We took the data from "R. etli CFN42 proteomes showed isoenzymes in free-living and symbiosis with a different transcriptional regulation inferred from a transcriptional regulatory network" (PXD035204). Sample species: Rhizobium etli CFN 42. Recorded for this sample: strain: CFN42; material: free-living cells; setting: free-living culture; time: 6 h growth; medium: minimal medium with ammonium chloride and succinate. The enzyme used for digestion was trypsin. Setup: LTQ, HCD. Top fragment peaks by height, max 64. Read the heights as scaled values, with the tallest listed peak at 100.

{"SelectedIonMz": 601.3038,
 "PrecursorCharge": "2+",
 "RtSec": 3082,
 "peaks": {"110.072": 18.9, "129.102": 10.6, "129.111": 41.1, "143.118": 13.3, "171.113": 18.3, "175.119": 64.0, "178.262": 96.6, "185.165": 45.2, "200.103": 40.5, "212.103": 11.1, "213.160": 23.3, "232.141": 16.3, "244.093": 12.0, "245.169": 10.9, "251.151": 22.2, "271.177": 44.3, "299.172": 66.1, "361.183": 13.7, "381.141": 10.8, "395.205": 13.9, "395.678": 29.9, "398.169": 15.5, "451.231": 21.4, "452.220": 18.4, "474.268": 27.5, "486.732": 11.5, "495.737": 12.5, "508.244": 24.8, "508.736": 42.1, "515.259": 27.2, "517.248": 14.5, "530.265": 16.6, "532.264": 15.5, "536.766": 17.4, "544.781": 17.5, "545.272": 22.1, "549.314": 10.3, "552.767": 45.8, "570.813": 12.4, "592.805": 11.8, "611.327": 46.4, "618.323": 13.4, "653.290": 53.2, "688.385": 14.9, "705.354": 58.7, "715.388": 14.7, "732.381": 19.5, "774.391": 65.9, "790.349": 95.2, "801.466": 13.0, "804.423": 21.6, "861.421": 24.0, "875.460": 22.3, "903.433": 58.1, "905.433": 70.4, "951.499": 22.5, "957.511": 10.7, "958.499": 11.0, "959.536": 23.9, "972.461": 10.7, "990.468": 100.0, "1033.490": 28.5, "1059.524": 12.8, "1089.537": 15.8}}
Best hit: AAGVIHSDFER, 99%
Chemical formula: C52H80N16O17 | Precursor mass error: +3.6 ppm | Explained intensity: 30% | Backbone bonds with an ion: 7 of 10 | Precursor neutral mass: 1200.593 Da
Annotated peaks:
  110.072 immonium H
  175.119 y_1
  200.103 b_3
  271.177 a_4
  299.172 b_4
  395.678 y_6^2+
  451.231 y_3
  452.220 y_7^2+
  530.265 y_9^2+
  549.314 b_6
  653.290 y_5
  790.349 y_6
  903.433 y_7
  1059.524 y_9